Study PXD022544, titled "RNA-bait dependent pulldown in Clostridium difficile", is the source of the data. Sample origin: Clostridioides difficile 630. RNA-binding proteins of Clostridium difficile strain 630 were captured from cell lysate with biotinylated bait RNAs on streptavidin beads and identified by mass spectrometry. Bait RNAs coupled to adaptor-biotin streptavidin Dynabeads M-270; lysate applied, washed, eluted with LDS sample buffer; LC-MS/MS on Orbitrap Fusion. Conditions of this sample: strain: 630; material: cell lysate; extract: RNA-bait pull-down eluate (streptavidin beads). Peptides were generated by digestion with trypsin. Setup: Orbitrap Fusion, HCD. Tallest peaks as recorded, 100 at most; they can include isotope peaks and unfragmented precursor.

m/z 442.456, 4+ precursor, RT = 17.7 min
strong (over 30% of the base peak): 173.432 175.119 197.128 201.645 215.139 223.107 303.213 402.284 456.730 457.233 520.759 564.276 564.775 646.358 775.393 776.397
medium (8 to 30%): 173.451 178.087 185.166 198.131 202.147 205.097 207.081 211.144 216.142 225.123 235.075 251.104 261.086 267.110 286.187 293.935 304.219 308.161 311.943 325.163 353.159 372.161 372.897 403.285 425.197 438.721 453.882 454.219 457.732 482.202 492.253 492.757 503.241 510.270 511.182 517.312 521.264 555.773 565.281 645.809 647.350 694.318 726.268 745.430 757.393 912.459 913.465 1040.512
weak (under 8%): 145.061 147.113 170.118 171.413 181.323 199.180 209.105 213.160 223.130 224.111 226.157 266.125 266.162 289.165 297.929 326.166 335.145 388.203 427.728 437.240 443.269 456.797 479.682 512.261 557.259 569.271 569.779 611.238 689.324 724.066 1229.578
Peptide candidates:
1) EIM[Oxidation]SYSGAHEEDVKR (99%)
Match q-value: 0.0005
Protein match: Selenocysteine-specific elongation factor (selB, Q182I0)
Species: Clostridioides difficile
Annotation: 145.061 (internal SG); 175.119 (y1); 201.645 (y3^2+); 202.147 (y3^2+ M+1); 207.081 (internal M[Oxidation]S-CO); 209.105 (internal AH); 215.139 (a2); 216.142 (a2 M+1); 223.107 (internal SY-CO); 224.111 (internal SY-CO M+1); 225.123 (b2-H2O); 235.075 (internal M[Oxidation]S); 251.104 (internal SY); 266.125 (internal GAH); 267.110 (internal HE); 286.187 (y2-NH3); 303.213 (y2); 304.219 (y2 M+1); 353.159 (internal SGAH); 372.161 (b3-H2O); 388.203 (y6^2+); 402.284 (y3); 403.285 (y3 M+1); 456.730 (y7^2+); 457.233 (y7^2+ M+1); 457.732 (y7^2+ M+2); 492.253 (y8^2+); 492.757 (y8^2+ M+1); 511.182 (internal HEED); 517.312 (y4); 520.759 (y9^2+); 521.264 (y9^2+ M+1); 564.276 (y10^2+); 564.775 (y10^2+ M+1); 565.281 (y10^2+ M+2); 645.809 (y11^2+); 646.358 (y5); 689.324 (y12^2+); 757.393 (y6-H2O); 775.393 (y6); 776.397 (y6 M+1); 912.459 (y7); 913.465 (y7 M+1); 1040.512 (y9)